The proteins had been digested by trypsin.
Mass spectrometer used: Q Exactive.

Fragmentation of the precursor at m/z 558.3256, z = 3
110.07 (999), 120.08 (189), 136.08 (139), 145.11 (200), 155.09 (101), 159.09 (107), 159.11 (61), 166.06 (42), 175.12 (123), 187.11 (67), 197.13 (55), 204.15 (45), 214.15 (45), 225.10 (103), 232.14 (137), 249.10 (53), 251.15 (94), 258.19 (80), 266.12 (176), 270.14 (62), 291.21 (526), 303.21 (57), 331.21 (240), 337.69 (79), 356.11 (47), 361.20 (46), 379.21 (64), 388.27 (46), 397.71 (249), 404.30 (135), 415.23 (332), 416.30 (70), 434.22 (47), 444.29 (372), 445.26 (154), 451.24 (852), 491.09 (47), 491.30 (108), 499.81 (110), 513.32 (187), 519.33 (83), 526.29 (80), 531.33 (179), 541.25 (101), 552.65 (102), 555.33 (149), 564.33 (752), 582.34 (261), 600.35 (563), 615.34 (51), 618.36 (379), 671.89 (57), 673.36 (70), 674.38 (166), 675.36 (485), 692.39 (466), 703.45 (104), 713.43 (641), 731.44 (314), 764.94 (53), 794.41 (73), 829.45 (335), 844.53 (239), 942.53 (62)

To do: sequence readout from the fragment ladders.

The neutral mass of the precursor (m/z 558.3256, 3+) is 1671.955 Da.

From the C-terminus, the y series, with water plus one proton (19.018) as its origin:
y1 291.21: +272.19 = K(+144.10)
y2 451.24: +160.03 = C(+57.02)
y3 564.33: +113.09 = L/I
y4 692.39: +128.06 = Q
y5 829.45: +137.06 = H
y6 942.53: +113.08 = L/I
From the end of the y ladder to the whole peptide (MH+): 730.43 = a gap, left open

b series, N-terminal residue first, counted from a proton (1.007):
b1 232.14: +231.13 = S with the terminal +144.10
b2 331.21: +99.07 = V
b3 444.29: +113.08 = L/I
b4 531.33: +87.04 = S
b5 618.36: +87.03 = S
b6 731.44: +113.08 = L/I
b7 844.53: +113.09 = L/I

With a calculated mass of 1671.959 Da, [iTRAQ4plex]-SVLSSLLHQIC[Carbamidomethyl]K[iTRAQ4plex] is the matched peptide. The masses do not tell L from I, so that choice is not read from the ladders.

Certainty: almost certain
Assigned peaks: 110.07 is imm(H), 145.11 is intact tag, 204.15 is a1, 232.14 is b1, 251.15 is internal LH, 266.12 is internal HQ, 291.21 is y1, 303.21 is a2, 331.21 is b2, 379.21 is internal LHQ, 415.23 is y5++, 416.30 is a3, 434.22 is y2-NH3, 444.29 is b3, 451.24 is y2, 491.30 is b8++, 513.32 is b4-H2O, 531.33 is b4, 552.65 is precursor-NH3+++, 555.33 is b9++, 564.33 is y3, 600.35 is b5-H2O, 615.34 is y9++, 618.36 is b5, 671.89 is y10++, 674.38 is y4-H2O, 675.36 is y4-NH3, 692.39 is y4, 703.45 is a6, 713.43 is b6-H2O, 731.44 is b6, 829.45 is y5, 844.53 is b7, 942.53 is y6